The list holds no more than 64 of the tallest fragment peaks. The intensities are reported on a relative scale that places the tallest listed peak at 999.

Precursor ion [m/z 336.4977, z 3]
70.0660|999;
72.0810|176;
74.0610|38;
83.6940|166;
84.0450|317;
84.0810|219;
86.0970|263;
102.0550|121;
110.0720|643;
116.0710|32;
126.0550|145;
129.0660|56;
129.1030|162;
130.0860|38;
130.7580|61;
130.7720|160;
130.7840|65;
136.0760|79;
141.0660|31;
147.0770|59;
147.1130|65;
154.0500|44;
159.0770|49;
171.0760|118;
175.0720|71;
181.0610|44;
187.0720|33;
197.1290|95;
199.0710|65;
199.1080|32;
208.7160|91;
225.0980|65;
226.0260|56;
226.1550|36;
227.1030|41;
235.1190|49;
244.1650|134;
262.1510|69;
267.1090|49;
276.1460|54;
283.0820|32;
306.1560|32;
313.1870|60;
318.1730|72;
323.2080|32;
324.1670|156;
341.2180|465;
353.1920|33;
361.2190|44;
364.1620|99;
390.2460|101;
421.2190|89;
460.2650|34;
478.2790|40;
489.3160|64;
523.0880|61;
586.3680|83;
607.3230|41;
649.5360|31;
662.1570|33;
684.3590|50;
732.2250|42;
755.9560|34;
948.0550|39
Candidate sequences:
1. ESSPEHPPK (0.99)
Mods: none
Calculated mass: 1006.4720 Da
Precursor error: -0.7 ppm
Matched intensity: 52%
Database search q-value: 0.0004
Source protein: Serine/arginine repetitive matrix protein 2 (SRRM2, Q9UQ35)
Species: Homo sapiens
Observed mass: 1006.471 Da
Residues the ladder does not order: E1-P4
Ions assigned:
immonium P 70.0660
y1(2+) 74.0610
immonium E-H2O 84.0450
immonium K-NH3 84.0810
a1 102.0550
immonium H 110.0720
y1-H2O 129.1030
y1-NH3 130.0860
y1 147.1130
b2-H2O 199.0710
y2-H2O 226.1550
y2 244.1650
y3-H2O 323.2080
y3 341.2180
internal PEH 364.1620
y4-H2O 460.2650
y4 478.2790
y5 607.3230

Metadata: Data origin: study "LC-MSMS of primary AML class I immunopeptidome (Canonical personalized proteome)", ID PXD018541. Taxonomy: Homo sapiens. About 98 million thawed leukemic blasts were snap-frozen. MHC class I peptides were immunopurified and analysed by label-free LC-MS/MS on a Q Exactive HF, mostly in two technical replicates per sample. Recorded for this sample: material: leukemic blasts; clinical group: acute myeloid leukemia; extract: MHC class I peptides. Peptides analyzed as is, no protease digest. Instrument | Q Exactive HF.